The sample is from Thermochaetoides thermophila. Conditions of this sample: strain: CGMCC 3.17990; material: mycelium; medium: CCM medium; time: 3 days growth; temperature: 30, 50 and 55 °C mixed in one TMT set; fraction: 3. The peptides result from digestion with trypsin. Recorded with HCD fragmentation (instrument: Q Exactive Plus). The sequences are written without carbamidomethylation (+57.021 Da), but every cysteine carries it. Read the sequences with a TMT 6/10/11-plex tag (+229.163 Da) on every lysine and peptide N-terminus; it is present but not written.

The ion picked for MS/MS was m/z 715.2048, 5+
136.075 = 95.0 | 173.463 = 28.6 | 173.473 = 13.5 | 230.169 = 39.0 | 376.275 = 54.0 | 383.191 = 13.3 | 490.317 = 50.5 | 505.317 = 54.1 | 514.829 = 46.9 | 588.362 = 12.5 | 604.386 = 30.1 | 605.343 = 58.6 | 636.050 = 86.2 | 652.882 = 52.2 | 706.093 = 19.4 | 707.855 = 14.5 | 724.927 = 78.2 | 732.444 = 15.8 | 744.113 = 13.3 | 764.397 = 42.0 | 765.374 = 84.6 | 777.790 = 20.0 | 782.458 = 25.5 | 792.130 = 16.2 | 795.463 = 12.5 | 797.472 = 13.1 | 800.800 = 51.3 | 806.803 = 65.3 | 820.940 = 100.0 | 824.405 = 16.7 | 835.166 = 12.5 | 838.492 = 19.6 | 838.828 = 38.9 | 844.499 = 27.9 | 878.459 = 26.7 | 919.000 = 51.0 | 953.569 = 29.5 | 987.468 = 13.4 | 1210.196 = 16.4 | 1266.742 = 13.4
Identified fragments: imm(Y) at 136.075; tag ion at 230.169; y1 at 376.275; y4^2+ at 383.191; y2 at 490.317; b5^2+ at 514.829; b6^2+ at 588.362; y3 at 605.343; b10^3+ at 636.050; b7^2+ at 652.882; b12^3+ at 706.093; b13^3+ at 744.113; y4 at 765.374; b14^3+ at 777.790; b15^3+ at 806.803; b16^3+ at 844.499; y5 at 878.459; b10^2+ at 953.569
Shortlist:
* KVNIDFEPFKPINTSLYLCDNK | 99%
Mods: only the fixed ones | Elemental formula: C153[13C]16H267N33[15N]4O44S | Monoisotopic mass: 3570.9932 Da | Matched intensity: 54% | Order not fixed by the main ion series: K1-D5, P8-K10, P11-I12